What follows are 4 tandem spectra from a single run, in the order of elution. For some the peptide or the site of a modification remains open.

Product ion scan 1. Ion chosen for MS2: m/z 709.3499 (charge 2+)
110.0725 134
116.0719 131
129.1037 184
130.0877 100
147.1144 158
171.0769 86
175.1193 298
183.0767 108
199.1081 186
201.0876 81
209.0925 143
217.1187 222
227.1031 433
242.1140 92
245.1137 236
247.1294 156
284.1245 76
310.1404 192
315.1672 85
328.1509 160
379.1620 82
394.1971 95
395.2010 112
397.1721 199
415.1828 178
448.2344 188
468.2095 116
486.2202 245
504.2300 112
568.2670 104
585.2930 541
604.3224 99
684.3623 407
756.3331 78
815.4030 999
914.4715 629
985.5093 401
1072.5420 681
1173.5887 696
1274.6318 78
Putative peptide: [+42.0106]-TTTSAVMVHC[+57.0215]LR, probability 99%
Peak assignments:
110.0725 134 immonium H
116.0719 131 a1+
129.1037 184 unassigned
130.0877 100 unassigned
147.1144 158 unassigned
171.0769 86 unassigned
175.1193 298 y1+
183.0767 108 unassigned
199.1081 186 unassigned
201.0876 81 unassigned
209.0925 143 unassigned
217.1187 222 a2+
227.1031 433 b2-H2O+
242.1140 92 unassigned
245.1137 236 b2+
247.1294 156 unassigned
284.1245 76 unassigned
310.1404 192 unassigned
315.1672 85 unassigned
328.1509 160 b3-H2O+
379.1620 82 unassigned
394.1971 95 unassigned
395.2010 112 unassigned
397.1721 199 unassigned
415.1828 178 b4-H2O+
448.2344 188 y3+
468.2095 116 unassigned
486.2202 245 b5-H2O+
504.2300 112 b5+
568.2670 104 y4-NH3+
585.2930 541 y4+
604.3224 99 unassigned
684.3623 407 y5+
756.3331 78 unassigned
815.4030 999 y6+
914.4715 629 y7+
985.5093 401 y8+
1072.5420 681 y9+
1173.5887 696 y10+
1274.6318 78 y11+

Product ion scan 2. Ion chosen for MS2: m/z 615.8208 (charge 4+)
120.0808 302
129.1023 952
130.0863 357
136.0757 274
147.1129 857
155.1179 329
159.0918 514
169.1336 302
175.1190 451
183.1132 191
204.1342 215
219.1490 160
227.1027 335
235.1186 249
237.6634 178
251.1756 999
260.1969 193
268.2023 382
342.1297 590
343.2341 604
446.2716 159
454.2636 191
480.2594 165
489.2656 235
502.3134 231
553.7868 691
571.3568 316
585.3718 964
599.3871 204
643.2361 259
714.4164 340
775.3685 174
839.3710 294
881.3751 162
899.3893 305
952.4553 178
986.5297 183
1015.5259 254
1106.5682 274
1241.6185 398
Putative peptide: [+42.0106]-IKPHLMSQELPEDWDKQPVK, probability 90%
Peak assignments:
120.0808 302 unassigned
129.1023 952 y1-H2O+
130.0863 357 y1-NH3+
136.0757 274 unassigned
147.1129 857 y1+
155.1179 329 unassigned
159.0918 514 immonium W
169.1336 302 unassigned
175.1190 451 unassigned
183.1132 191 unassigned
204.1342 215 unassigned
219.1490 160 unassigned
227.1027 335 unassigned
235.1186 249 unassigned
237.6634 178 unassigned
251.1756 999 unassigned
260.1969 193 unassigned
268.2023 382 unassigned
342.1297 590 int(PED)
343.2341 604 y3+
446.2716 159 unassigned
454.2636 191 y4-NH3+
480.2594 165 b8-H2O++
489.2656 235 b8++
502.3134 231 unassigned
553.7868 691 b9++
571.3568 316 unassigned
585.3718 964 unassigned
599.3871 204 y5+
643.2361 259 int(PEDWD)
714.4164 340 y6+
775.3685 174 unassigned
839.3710 294 unassigned
881.3751 162 unassigned
899.3893 305 unassigned
952.4553 178 unassigned
986.5297 183 unassigned
1015.5259 254 y8+
1106.5682 274 b9+
1241.6185 398 y10+

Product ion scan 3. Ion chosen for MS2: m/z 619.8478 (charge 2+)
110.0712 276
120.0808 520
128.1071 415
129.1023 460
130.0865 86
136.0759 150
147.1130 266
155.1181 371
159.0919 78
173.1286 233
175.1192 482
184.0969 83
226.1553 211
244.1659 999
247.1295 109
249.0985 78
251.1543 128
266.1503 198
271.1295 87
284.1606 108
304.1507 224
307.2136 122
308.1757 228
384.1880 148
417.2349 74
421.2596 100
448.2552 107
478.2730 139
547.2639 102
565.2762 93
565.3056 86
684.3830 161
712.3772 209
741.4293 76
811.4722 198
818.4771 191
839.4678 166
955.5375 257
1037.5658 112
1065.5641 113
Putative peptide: [+42.0106]-LQHGSILGFPK, probability 99%
Peak assignments:
110.0712 276 immonium H
120.0808 520 immonium F
128.1071 415 a1+
129.1023 460 y1-H2O+
130.0865 86 y1-NH3+
136.0759 150 unassigned
147.1130 266 y1+
155.1181 371 unassigned
159.0919 78 unassigned
173.1286 233 unassigned
175.1192 482 unassigned
184.0969 83 unassigned
226.1553 211 y2-H2O+
244.1659 999 y2+
247.1295 109 unassigned
249.0985 78 unassigned
251.1543 128 unassigned
266.1503 198 b2-H2O+
271.1295 87 unassigned
284.1606 108 b2+
304.1507 224 unassigned
307.2136 122 unassigned
308.1757 228 unassigned
384.1880 148 unassigned
417.2349 74 unassigned
421.2596 100 unassigned
448.2552 107 y4+
478.2730 139 y9++
547.2639 102 b5-H2O+
565.2762 93 b5+
565.3056 86 unassigned
684.3830 161 unassigned
712.3772 209 unassigned
741.4293 76 unassigned
811.4722 198 unassigned
818.4771 191 y8+
839.4678 166 unassigned
955.5375 257 y9+
1037.5658 112 unassigned
1065.5641 113 unassigned

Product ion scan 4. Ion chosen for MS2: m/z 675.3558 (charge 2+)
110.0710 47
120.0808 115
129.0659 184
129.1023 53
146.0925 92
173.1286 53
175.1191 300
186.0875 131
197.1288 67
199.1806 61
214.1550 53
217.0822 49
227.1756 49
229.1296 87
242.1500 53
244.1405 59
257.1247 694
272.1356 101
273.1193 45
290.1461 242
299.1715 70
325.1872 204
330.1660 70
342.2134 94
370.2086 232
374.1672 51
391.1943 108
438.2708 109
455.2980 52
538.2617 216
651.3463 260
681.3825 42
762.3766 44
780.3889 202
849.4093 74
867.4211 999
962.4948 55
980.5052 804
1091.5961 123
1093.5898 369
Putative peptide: AGQLLSELFTN[+0.9840]R, probability 75%; or AGQLISELFTN[+0.9840]R, probability 25%
Leucine and isoleucine cannot be told apart here.
Peak assignments for the leading candidate:
110.0710 47 unassigned
120.0808 115 immonium F
129.0659 184 b2+
129.1023 53 unassigned
146.0925 92 unassigned
173.1286 53 unassigned
175.1191 300 y1+
186.0875 131 int(GQ)
197.1288 67 unassigned
199.1806 61 int(LL-CO)
214.1550 53 int(QL-CO)
217.0822 49 int(SE)
227.1756 49 int(LL)
229.1296 87 a3+
242.1500 53 int(QL)
244.1405 59 unassigned
257.1247 694 b3+
272.1356 101 y2-H2O+
273.1193 45 y2-NH3+
290.1461 242 y2+
299.1715 70 int(GQL)
325.1872 204 unassigned
330.1660 70 int(LSE)
342.2134 94 a4+
370.2086 232 b4+
374.1672 51 y3-NH3+
391.1943 108 y3+
438.2708 109 unassigned
455.2980 52 unassigned
538.2617 216 y4+
651.3463 260 y5+
681.3825 42 unassigned
762.3766 44 y6-H2O+
780.3889 202 y6+
849.4093 74 y7-H2O+
867.4211 999 y7+
962.4948 55 y8-H2O+
980.5052 804 y8+
1091.5961 123 unassigned
1093.5898 369 y9+

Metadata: Sample organism: Homo sapiens. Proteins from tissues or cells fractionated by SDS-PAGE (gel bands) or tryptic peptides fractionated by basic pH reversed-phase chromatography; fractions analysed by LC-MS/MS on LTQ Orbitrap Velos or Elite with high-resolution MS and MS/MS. Recorded for this sample: clinical group: histologically normal; time: adult; material: liver; extract: SDS-PAGE gel protein fractionation; method: gel fractionation, LTQ Orbitrap Elite; fraction: 10. The proteins were cleaved with trypsin. The method of fragmentation was HCD.